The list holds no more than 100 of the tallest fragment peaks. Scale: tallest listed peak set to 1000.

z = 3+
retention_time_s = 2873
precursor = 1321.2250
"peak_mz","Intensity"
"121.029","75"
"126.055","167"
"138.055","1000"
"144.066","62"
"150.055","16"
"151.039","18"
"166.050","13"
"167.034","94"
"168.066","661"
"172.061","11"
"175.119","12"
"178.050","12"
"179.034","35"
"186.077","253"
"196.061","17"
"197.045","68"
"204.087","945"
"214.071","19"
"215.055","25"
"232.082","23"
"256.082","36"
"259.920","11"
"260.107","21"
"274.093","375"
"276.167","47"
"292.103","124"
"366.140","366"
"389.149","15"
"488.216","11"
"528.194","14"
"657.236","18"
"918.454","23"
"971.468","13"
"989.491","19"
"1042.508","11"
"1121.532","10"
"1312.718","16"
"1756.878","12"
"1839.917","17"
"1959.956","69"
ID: VC(+57.02)LDC(+57.02)PLLAPLN(+2204.77)DTR
Chance of being right: 90%
Theoretical neutral mass: 3960.6372 Da
Share of listed intensity explained: 85%
Source protein: Alpha-2-HS-glycoprotein (AHSG, A0A5F5Q0V8)
Residues: 144-158
Measured neutral mass: 3960.653 Da
Order not shown by the fragments: V1-C2, L3-D4, C5-L8, P10-D13
Ion assignments:
m/z 175.119: y1
m/z 276.167: y2
m/z 260.107: b2
m/z 488.216: b4
m/z 971.468: b8
m/z 1042.508: b9
m/z 138.055: ox HexNAc fragment
m/z 144.066: ox HexNAc fragment
m/z 168.066: ox HexNAc-2H2O
m/z 186.077: ox HexNAc-H2O
m/z 204.087: ox HexNAc
m/z 274.093: ox NeuAc-H2O
m/z 292.103: ox NeuAc
m/z 366.140: ox HexHexNAc
m/z 528.194: ox Hex2HexNAc
m/z 657.236: ox HexHexNAcNeuAc
m/z 1756.878: Y0
m/z 1959.956: Y1
m/z 389.149: internal-C(+57.02)LD

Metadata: The sample is from Equus caballus. Sample details: material: synovial fluid; extract: native (no depletion). Enzyme used for proteolysis: trypsin. Acquired on Q Exactive.